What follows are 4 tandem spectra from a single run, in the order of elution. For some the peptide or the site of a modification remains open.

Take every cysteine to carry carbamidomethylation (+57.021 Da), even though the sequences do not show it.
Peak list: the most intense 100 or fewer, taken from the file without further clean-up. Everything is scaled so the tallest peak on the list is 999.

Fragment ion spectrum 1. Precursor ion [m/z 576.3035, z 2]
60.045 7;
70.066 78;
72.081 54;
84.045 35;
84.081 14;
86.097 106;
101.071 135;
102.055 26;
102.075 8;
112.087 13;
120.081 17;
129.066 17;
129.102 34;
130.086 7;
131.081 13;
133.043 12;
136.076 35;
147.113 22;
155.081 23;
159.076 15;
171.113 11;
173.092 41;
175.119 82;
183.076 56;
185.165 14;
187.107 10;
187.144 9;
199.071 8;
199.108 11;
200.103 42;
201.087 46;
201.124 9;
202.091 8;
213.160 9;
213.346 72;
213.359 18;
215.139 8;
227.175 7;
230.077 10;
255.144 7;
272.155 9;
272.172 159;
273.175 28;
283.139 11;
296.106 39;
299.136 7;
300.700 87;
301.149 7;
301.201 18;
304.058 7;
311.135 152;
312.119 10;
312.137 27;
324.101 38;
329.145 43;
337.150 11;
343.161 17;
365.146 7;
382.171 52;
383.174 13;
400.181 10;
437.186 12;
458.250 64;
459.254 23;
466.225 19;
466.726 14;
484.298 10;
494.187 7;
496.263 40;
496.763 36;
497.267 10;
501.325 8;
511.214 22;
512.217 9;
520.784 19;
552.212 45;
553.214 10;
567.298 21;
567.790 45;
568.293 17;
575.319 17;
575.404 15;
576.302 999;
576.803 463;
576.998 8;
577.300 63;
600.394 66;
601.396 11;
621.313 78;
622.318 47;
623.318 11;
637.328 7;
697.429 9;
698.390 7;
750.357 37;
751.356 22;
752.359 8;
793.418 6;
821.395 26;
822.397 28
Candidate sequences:
1) CYLDVGLRR	98%
Share of listed intensity explained: 54%
Annotated peaks: 175.119 (y1 +R), 501.325 (y4 +GLR), 600.394 (y5 +V), 300.700 (y5++), 324.101 (b2 +CY), 437.186 (b3 +L), 552.212 (b4 +D), 821.395 (b7 +VGL), 484.298 (y4-NH3), 698.390 (y6-NH3), 133.043 (a1), 296.106 (a2), 567.298 (p-H2O++), 567.790 (p-NH3++), 576.302 (p++), 72.081 (V immonium), 86.097 (L/I immonium), 112.087 (R-NH3 immonium), 136.076 (Y immonium), 301.201 (y5++ iso1), 553.214 (b4 iso1), 568.293 (p-NH3++ iso1), 576.803 (p++ iso1), 577.300 (p++ iso2), 601.396 (y5 iso1)
Apparently also in the isolation window: EAQAEYWPR/2 at m/z 575.27, with 201.087 (b2), 272.172 (y2), 329.145 (b3), 400.181 (b4), 458.250 (y3), 621.313 (y4), 750.357 (y5)

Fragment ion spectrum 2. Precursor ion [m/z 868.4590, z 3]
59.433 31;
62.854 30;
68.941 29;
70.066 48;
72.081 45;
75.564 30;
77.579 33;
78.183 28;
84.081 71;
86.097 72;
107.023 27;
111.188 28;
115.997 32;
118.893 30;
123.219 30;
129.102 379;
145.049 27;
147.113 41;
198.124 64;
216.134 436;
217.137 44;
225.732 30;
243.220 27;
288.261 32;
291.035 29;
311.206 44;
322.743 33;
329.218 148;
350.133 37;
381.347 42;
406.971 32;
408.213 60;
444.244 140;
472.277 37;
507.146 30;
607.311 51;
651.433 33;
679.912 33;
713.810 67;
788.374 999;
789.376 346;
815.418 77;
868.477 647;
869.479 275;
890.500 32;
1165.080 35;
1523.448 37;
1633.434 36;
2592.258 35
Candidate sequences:
1) SKIDYTVIRPGNLTTEPAGGAVMGR	60%
Annotated peaks: 815.418 (y9), 408.213 (y9++), 216.134 (b2 +SK), 329.218 (b3 +I), 444.244 (b4 +D), 607.311 (b5 +Y), 198.124 (b2-H2O), 311.206 (b3-H2O), 70.066 (P immonium), 72.081 (V immonium), 84.081 (K-NH3 immonium), 86.097 (L/I immonium), 217.137 (b2 iso1)

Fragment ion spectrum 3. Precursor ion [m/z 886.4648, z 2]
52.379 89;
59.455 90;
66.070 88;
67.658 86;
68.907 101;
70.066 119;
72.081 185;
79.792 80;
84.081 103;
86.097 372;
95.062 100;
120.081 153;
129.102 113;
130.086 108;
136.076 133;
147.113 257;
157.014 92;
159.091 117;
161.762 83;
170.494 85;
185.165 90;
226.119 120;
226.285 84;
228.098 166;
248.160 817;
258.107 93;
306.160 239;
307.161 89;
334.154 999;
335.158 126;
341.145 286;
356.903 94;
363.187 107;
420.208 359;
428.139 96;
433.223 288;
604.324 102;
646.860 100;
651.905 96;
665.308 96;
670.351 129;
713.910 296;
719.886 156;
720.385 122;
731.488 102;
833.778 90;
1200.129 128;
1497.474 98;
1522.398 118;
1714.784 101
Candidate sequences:
1) WFVPEGHPTVFNITK	90%
Share of listed intensity explained: 54%
Annotated peaks: 147.113 (y1 +K), 248.160 (y2 +T), 670.351 (y12++), 719.886 (y13++ +V), 334.154 (b2 +WF), 433.223 (b3 +V), 129.102 (y1-H2O), 130.086 (y1-NH3), 306.160 (a2), 70.066 (P immonium), 72.081 (V immonium), 84.081 (K-NH3 immonium), 86.097 (L/I immonium), 120.081 (F immonium), 159.091 (W immonium), 307.161 (a2 iso1), 335.158 (b2 iso1), 720.385 (y13++ iso1)

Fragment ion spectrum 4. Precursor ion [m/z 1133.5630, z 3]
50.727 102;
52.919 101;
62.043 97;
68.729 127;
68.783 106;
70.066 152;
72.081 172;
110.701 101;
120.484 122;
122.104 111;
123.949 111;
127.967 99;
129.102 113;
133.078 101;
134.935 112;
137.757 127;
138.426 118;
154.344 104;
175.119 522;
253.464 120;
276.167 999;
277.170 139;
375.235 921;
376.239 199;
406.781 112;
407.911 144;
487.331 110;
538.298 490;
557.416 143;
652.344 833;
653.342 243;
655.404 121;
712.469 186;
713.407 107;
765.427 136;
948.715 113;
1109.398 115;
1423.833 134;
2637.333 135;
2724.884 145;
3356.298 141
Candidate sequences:
1) LKEDNPYGFDVVAEATGVESLVNDAINYVTR	60%
Annotated peaks: 175.119 (y1 +R), 276.167 (y2 +T), 375.235 (y3 +V), 538.298 (y4 +Y), 652.344 (y5 +N), 765.427 (y6 +I), 70.066 (P immonium), 72.081 (V immonium), 277.170 (y2 iso1), 376.239 (y3 iso1), 653.342 (y5 iso1)

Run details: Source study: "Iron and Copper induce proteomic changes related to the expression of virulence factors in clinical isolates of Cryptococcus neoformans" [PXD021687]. The sample was taken from Cryptococcus neoformans VNI. Sample conditions: strain: clinical isolate 2807 (VNI); material: cytoplasmic protein extract of yeast cells; medium: minimal medium. Protease: trypsin. Source instrument: Q Exactive HF.